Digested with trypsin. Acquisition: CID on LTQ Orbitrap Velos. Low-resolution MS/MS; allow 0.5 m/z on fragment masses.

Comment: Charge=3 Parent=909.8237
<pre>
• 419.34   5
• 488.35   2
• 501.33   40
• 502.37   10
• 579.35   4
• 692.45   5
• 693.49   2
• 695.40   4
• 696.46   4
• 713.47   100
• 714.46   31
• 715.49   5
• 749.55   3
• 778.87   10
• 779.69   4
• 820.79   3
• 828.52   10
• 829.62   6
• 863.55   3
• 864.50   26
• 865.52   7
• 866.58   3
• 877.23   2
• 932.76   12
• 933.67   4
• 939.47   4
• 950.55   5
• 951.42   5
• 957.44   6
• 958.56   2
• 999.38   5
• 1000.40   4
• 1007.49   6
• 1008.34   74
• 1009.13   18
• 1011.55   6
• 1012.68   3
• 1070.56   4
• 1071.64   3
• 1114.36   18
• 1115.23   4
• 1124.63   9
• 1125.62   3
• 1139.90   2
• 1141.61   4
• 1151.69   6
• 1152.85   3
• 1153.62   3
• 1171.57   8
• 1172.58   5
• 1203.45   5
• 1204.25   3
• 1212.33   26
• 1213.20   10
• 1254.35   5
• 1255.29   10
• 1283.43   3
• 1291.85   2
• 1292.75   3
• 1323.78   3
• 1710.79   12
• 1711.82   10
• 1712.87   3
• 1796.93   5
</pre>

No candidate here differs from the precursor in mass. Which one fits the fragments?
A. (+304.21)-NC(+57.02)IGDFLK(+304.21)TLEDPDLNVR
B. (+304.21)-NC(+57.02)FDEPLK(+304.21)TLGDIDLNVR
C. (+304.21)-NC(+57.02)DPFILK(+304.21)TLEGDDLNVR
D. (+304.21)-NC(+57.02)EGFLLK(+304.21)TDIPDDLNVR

Candidate A, (+304.21)-NC(+57.02)IGDFLK(+304.21)TLEDPDLNVR. Count of matched b and y ions: 18 for A, 6 for B, 5 for C and 7 for D.

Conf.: 0.99
Peak labels: y(6) (713.47); b(12)^2+ (1008.34); y(4) (501.33); y(6) isotope (714.46); b(5) (864.50); b(14)^2+ (1114.36); y(13)^2+ (932.76); y(4) isotope (502.37); y(7) (828.52); b(8)^2+ (778.87); b(7) (1124.63); y(10) (1171.57); b(5) isotope (865.52); b(6) (1011.55); y(8) (957.44); b(11)^2+ (950.55); b(3) (692.45); b(1) (419.34); y(10) isotope (1172.58); y(9) (1070.56); y(6)-H2O (695.40); y(8)-H2O (939.47); b(2) (579.35); b(7) isotope (1125.62); b(6) isotope (1012.68); b(4) (749.55); y(9) isotope (1071.64); b(3) isotope (693.49); y(8) isotope (958.56)